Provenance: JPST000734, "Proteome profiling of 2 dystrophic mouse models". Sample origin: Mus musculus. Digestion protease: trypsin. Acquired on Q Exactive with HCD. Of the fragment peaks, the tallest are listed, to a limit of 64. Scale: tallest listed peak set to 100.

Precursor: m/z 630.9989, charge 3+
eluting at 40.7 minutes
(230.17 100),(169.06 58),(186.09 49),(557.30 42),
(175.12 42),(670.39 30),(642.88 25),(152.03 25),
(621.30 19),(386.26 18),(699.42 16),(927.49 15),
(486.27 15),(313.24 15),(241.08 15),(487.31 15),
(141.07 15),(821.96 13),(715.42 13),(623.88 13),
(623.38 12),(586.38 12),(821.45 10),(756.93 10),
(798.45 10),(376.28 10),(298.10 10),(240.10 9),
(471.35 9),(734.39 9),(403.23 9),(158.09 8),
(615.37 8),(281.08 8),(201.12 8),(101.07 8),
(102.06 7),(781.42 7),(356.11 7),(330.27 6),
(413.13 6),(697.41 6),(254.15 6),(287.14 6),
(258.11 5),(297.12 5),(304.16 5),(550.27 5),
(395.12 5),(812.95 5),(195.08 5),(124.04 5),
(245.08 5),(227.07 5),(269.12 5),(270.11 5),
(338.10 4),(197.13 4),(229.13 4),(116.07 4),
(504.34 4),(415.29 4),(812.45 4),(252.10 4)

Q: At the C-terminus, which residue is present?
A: R (arginine).

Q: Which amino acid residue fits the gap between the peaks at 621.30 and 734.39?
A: With a residue mass of 113.08, leucine or isoleucine (L/I) matches the gap of 113.09.

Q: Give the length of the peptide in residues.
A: Number of residues: 14.

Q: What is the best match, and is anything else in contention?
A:
* GQEDLK[TMT6plex]EQLAM[Oxidation]VER [99%]

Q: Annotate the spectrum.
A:
101.07: immonium Q
102.06: immonium E
158.09: a2
169.06: b2-17
175.12: y1
186.09: b2
230.17: cleaved tag
287.14: a3
297.12: b3-18
298.10: b3-17
304.16: y2
403.23: y3
413.13: b4-17
486.27: y4-64
550.27: y4
557.30: y5-64
586.38: int. DLK[TMT6plex]
615.37: int. K[TMT6plex]EQ
621.30: y5
670.39: y6-64
715.42: int. EDLK[TMT6plex]
734.39: y6
798.45: y7-64
927.49: y8-64

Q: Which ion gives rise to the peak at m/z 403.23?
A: m/z 403.23 is assigned as y3, that is, the last 3 residues (VER), charge 1+.

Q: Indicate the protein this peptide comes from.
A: Myosin-2 (Myh2, G3UW82), residues 1670 to 1683; it is shared, with other genes numbering 1.

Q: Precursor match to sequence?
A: Against the calculated m/z of 630.9979, the error is +1.5 ppm.

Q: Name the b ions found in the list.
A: b2.